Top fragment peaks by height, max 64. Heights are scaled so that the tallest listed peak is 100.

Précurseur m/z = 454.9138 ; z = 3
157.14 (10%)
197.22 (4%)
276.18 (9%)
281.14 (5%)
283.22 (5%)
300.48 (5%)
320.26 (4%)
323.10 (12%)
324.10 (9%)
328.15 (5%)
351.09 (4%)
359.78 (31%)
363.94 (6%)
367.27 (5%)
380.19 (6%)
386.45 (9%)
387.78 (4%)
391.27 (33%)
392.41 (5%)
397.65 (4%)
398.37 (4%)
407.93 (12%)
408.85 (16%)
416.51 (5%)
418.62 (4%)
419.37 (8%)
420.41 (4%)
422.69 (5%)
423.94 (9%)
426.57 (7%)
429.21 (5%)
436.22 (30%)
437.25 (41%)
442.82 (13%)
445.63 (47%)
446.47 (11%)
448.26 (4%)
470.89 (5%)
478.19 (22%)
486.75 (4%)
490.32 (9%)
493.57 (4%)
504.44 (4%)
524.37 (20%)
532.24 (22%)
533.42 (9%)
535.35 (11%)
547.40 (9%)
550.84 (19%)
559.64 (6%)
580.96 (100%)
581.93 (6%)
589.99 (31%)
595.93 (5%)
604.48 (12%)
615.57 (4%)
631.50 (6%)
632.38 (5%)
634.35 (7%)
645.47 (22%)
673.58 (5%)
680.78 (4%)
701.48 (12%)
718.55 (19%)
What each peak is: a2 157.14; y2 276.18; y7^2 359.78; y3 391.27; y3+i 392.41; b8^2 408.85; b9^2 437.25; y9-H2O^2 442.82; y4 490.32; y10-H2O^2 524.37; b5 532.24; b11-H2O^2 535.35; y5 547.40; y11-H2O^2 580.96; y11^2 589.99; y6 604.48; b6 645.47
Rank 1: ALLYAINGGVDEK (0.99)
Mods: none | Molecular formula: C61H99N15O20 | Matched intensity: 51% | Bonds covered: 8 of 12 | Protein's organism: Butyrivibrio fibrisolvens | Observed mass: 1361.720 Da | Stretches of unproven order: A1-L2, L3-A5, E12-K13

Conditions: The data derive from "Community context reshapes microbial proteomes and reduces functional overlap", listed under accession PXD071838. Protease: trypsin. Fragmentation | CID. The fragment scans are low resolution (about ±0.5 m/z).